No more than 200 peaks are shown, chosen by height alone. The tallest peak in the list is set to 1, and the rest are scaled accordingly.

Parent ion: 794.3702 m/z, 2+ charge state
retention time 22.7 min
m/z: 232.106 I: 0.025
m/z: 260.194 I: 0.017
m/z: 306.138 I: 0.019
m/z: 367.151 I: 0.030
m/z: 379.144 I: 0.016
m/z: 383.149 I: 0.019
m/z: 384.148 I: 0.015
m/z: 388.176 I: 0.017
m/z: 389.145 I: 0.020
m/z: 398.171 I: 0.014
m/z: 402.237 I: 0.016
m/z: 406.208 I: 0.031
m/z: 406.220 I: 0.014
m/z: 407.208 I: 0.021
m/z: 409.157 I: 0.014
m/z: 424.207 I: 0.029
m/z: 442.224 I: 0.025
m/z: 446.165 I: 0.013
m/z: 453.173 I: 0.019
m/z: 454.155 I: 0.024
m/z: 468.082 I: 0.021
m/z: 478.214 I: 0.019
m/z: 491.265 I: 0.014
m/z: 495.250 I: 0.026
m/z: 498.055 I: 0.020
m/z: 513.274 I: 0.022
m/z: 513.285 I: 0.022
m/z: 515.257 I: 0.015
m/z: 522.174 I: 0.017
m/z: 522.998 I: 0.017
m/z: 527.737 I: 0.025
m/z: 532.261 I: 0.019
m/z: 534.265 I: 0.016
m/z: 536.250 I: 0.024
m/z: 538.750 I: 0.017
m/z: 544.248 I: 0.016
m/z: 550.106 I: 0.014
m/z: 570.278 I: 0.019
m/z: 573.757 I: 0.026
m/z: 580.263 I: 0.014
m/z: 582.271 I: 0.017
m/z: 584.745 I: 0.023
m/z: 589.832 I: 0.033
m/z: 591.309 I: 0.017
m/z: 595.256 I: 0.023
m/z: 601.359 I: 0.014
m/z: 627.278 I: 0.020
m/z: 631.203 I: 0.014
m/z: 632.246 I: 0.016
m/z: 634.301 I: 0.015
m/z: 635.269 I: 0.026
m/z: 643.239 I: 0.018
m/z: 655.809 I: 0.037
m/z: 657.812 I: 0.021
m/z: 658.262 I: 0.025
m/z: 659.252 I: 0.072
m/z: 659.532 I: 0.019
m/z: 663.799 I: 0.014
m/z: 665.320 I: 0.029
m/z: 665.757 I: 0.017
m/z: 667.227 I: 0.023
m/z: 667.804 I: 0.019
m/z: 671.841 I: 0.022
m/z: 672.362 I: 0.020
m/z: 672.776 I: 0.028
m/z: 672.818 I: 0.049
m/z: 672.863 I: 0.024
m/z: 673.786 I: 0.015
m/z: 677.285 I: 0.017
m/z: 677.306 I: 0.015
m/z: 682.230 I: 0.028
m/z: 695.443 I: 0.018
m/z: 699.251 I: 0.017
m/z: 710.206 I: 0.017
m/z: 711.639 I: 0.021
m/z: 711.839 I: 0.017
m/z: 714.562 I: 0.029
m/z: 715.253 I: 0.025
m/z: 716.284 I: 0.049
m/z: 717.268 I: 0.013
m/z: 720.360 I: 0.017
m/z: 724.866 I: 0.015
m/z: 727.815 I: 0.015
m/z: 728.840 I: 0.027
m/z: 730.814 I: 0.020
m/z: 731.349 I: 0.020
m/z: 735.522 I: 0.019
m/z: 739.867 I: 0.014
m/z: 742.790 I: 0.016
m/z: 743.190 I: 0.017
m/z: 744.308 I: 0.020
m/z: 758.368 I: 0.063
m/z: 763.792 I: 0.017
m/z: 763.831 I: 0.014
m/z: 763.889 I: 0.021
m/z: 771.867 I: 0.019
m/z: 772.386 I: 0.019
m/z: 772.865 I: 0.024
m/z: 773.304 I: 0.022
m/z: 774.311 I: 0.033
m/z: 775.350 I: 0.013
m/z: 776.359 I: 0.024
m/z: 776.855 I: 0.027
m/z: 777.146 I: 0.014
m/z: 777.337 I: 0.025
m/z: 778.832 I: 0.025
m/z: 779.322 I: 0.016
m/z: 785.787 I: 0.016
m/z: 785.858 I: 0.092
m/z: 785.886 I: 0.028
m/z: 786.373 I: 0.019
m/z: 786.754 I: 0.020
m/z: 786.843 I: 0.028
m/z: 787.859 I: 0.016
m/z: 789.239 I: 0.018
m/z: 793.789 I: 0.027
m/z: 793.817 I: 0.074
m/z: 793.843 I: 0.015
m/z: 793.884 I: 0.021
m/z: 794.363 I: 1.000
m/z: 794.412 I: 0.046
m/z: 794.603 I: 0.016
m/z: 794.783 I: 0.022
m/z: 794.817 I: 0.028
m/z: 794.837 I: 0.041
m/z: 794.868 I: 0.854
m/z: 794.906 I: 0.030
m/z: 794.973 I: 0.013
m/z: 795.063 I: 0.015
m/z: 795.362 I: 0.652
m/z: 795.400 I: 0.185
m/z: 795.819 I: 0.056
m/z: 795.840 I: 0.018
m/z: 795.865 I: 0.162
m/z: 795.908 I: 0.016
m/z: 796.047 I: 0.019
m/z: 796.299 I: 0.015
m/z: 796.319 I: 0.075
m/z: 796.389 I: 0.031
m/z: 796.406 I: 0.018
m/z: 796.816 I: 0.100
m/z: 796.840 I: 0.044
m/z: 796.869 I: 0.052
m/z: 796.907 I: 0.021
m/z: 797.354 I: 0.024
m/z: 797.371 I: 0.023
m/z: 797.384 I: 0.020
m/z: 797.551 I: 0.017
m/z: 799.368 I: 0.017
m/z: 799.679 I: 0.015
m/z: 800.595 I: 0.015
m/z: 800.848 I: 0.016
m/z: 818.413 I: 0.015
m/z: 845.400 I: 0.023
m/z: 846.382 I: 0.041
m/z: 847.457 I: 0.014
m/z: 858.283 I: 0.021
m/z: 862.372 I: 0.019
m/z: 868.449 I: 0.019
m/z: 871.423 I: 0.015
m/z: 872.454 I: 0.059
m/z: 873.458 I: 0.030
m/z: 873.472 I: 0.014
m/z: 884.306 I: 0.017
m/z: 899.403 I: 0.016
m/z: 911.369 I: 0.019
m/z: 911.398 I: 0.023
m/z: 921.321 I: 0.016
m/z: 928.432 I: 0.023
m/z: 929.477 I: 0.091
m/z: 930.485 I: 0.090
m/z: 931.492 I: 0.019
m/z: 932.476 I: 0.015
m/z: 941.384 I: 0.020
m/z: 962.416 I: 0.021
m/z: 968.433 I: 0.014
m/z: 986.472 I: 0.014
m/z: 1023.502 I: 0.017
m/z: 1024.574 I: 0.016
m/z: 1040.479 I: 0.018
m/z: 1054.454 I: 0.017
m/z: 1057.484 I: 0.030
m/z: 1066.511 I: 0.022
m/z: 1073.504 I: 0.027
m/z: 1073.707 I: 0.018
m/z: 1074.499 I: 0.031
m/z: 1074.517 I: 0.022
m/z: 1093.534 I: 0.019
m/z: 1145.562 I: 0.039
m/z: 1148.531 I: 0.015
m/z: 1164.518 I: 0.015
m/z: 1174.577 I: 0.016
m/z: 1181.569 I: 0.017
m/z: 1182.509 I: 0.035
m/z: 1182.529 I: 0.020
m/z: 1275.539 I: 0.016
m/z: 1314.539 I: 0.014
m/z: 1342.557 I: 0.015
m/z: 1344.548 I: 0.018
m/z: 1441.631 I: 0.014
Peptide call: MEFNHGPQLQC[Carbamidomethyl]VK, 0.95
Chemical formula: C68H106N20O20S2
Theoretical neutral mass: 1586.7334 Da
Share of listed intensity explained: 25%
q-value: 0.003
Termini: one end was not made by the enzyme
Labelled peaks: 794.363 (precursor^2+), 785.858 (precursor-17^2+), 929.477 (y8), 930.485 (y8 13C), 659.252 (b5), 758.368 (y6-17), 872.454 (y7), 716.284 (b6), 655.809 (y11-17^2+), 406.208 (y3), 873.458 (y7 13C), 728.840 (y12^2+), 527.737 (b9^2+), 941.384 (b8), 1182.529 (b10), 931.492 (y8 13C2), 1054.454 (b9), 699.251 (b6-17), 582.271 (y10-17^2+), 534.265 (y4), 796.299 (b7-17), 1164.518 (b10-18), 1342.557 (b11), 1441.631 (b12)

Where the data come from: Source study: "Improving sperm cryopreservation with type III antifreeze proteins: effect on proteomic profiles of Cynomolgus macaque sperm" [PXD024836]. Conditions of this sample: organism: Macaca fascicularis; material: sperm. enzyme=trypsin. Analysis was carried out on timsTOF Pro.